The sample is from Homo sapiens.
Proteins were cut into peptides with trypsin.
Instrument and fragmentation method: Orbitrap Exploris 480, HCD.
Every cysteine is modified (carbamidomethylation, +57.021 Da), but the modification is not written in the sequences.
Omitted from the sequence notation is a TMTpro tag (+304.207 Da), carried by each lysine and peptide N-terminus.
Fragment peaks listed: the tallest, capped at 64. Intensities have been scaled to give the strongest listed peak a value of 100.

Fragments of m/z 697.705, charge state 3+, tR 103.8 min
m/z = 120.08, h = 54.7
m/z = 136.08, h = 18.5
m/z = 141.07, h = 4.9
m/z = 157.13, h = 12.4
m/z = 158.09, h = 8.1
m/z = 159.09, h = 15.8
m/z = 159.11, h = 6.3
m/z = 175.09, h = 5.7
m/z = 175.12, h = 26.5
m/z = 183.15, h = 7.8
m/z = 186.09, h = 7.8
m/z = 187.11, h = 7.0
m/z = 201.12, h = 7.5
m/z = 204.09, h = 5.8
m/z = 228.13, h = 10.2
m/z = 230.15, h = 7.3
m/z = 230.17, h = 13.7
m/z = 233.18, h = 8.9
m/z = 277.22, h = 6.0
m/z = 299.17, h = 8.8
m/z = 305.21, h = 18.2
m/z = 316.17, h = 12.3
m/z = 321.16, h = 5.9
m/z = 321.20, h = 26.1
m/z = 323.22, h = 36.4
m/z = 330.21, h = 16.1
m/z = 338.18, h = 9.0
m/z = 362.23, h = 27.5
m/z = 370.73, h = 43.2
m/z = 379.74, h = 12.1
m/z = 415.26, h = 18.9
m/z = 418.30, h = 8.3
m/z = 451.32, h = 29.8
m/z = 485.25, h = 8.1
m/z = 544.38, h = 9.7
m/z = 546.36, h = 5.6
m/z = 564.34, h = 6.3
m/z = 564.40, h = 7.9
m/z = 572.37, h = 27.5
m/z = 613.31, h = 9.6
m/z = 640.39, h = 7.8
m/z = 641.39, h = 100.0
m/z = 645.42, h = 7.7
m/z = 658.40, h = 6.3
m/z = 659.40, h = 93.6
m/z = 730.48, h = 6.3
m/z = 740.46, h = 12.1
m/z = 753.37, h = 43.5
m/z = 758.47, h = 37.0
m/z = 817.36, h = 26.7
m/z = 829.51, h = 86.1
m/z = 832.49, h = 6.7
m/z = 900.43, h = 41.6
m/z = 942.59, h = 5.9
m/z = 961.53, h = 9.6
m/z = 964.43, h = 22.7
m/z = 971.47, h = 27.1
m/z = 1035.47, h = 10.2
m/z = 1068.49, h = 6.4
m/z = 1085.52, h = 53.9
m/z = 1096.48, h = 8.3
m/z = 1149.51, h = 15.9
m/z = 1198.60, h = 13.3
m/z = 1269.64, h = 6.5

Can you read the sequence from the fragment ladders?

The neutral mass is 2090.093 Da for the 3+ precursor at m/z 697.705.

With water plus a proton (19.018) as the starting point, the y ladder from the C-terminus reads:
y1 175.12: +156.10 = R
y2 338.18: +163.06 = Y
y3 485.25: +147.07 = F
y4 613.31: +128.06 = Q
y6 817.36: +204.05 = a gap that fits G + M(+15.99) (order open)
y7 964.43: +147.07 = F
y8 1035.47: +71.04 = A
y9 1149.51: +114.04 = N
Subtracting the last y ion from MH+: 941.59 = a stretch that the mass alone does not identify

The b-ion series, read from the N-terminus, with a start of 1.007 (one proton):
b1 362.23: +361.22 = G with the terminal +304.21
b3 572.37: +210.14 = a gap that fits L/I + P (order open)
b4 659.40: +87.03 = S
b5 758.47: +99.07 = V
b6 829.51: +71.04 = A
b7 942.59: +113.08 = L/I

Combined: G[210.14]SVALNAF[204.05]QFYR. These steps give only the mass of each gap. Mass does not tell L from I, so L stands for either.

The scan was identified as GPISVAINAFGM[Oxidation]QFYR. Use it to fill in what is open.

Gap 210.14 -> PI (210.137)
Gap 204.05 -> GM[Oxidation] (204.057)
The whole peptide comes to 2090.094 Da, against 2090.093 measured.

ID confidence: very strong, 99%
Peak identities: y1 (175.12) | y2 (338.18) | y3 (485.25) | y4 (613.31) | y6 (817.36) | y7 (964.43) | y8 (1035.47) | y9 (1149.51) | b1 (362.23) | b3 (572.37) | b4 (659.40) | b5 (758.47) | b6 (829.51) | b7 (942.59) | y1-NH3 (158.09) | y2-NH3 (321.16) | y6-CH4SO (753.37) | y7-CH4SO (900.43) | y8-CH4SO (971.47) | y9-CH4SO (1085.52) | y10-CH4SO (1198.60) | y11-CH4SO (1269.64) | b4-H2O (641.39) | b5-H2O (740.46) | a3 (544.38) | a5 (730.48) | int SV-CO (159.11) | int NA (186.09) | int SV (187.11) | int IS (201.12) | int IN (228.13) | int AIN (299.17) | Imm-F (120.08) | Imm-Y (136.08) | cleaved tag (305.21)